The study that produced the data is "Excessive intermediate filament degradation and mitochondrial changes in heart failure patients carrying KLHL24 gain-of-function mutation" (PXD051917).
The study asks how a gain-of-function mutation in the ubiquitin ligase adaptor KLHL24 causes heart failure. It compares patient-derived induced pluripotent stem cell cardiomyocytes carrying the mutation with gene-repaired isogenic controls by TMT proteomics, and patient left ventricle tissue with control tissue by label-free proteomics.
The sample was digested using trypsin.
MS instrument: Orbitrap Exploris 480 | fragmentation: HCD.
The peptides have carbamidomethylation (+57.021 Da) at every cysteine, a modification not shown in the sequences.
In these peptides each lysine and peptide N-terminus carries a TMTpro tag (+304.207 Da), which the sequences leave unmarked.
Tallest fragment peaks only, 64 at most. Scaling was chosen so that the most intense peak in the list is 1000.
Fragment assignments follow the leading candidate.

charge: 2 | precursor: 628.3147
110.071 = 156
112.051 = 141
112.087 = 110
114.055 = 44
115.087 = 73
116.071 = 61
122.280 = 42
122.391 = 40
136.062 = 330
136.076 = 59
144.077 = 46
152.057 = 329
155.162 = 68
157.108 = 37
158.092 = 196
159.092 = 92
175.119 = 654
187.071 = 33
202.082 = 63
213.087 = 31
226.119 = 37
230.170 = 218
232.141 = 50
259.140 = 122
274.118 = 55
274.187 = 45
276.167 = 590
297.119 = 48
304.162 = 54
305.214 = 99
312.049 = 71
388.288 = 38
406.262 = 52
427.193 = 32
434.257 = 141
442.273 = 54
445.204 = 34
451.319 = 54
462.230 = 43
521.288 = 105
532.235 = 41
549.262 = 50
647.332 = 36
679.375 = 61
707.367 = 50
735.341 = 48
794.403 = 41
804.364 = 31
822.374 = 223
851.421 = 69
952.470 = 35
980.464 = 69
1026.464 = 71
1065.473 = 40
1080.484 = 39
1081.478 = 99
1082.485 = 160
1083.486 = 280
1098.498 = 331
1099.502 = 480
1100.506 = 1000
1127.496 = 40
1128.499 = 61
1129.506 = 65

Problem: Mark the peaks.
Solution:
  175.119 y1 +R
  276.167 y2 +T
  462.230 y4 +GE
  549.262 y5 +S
  735.341 y6 +W
  822.374 y7 +S
  434.257 b1 +E
  521.288 b2 +S
  707.367 b3 +W
  794.403 b4 +S
  851.421 b5 +G
  980.464 b6 +E
  157.108 y1-H2O
  158.092 y1-NH3
  259.140 y2-NH3
  445.204 y4-NH3
  532.235 y5-NH3
  804.364 y7-H2O
  406.262 a1
  679.375 a3
  952.470 a6
  112.087 imm. R-NH3
  159.092 imm. W
  305.214 tag ion

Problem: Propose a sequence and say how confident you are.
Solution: ESWSGETR
Match confidence: firm

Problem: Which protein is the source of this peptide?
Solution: RNA-binding protein 6 (RBM6, P78332), residues 643 to 650.